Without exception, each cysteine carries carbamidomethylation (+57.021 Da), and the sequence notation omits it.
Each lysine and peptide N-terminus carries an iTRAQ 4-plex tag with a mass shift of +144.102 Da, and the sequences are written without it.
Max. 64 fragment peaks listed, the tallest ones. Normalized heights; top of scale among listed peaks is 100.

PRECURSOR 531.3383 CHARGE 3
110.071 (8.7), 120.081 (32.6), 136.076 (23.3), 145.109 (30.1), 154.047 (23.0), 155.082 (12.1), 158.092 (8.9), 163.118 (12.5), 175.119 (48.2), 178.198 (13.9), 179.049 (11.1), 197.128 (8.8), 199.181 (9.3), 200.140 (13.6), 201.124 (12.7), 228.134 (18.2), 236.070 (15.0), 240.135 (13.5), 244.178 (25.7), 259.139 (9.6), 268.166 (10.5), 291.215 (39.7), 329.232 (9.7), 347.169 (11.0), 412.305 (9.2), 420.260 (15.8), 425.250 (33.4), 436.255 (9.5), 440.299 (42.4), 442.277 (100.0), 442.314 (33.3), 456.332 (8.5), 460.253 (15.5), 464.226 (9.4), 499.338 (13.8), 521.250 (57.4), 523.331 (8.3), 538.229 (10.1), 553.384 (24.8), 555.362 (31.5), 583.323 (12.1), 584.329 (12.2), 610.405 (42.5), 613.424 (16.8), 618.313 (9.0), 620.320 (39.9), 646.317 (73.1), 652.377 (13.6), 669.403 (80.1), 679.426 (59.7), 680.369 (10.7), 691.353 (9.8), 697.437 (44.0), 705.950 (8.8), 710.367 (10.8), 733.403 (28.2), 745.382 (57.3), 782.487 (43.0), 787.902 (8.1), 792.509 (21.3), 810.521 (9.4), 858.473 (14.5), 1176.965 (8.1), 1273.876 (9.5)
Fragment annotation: intact tag (145.11), PG internal (155.08), y1-NH3 (158.09), y1 (175.12), PV internal (197.13), LN-CO internal (200.14), SL internal (201.12), LN internal (228.13), b1 (244.18), LPG internal (268.17), a3 (412.31), y4-NH3 (425.25), b3 (440.30), y4 (442.28), b4 (553.38), y5 (555.36), b5 (610.41), y6-NH3 (652.38), y6 (669.40), b6-H2O (679.43), b6 (697.44), y7 (782.49), b7-H2O (792.51), b7 (810.52)
First choice: VPVLGSLLNLPGIR
Probability correct: 99%
Mods: only the fixed ones
Formula: C71[13C]3H130N19[15N]O18
Monoisotopic mass: 1590.9943 Da
Error: -0.8 ppm
Share of listed intensity explained: 50%
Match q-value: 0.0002
Source protein: Vesicle transport protein GOT1B (Golt1b, Q9CR60)
Residues: 112-125
Protein's organism: Mus musculus

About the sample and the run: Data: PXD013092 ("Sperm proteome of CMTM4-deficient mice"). Source species: Mus musculus. Sample details: material: sperm; itraq mix: Cmtm4 knockout and wild type. The protein sample was treated with trypsin for digestion. Instrument | Q Exactive.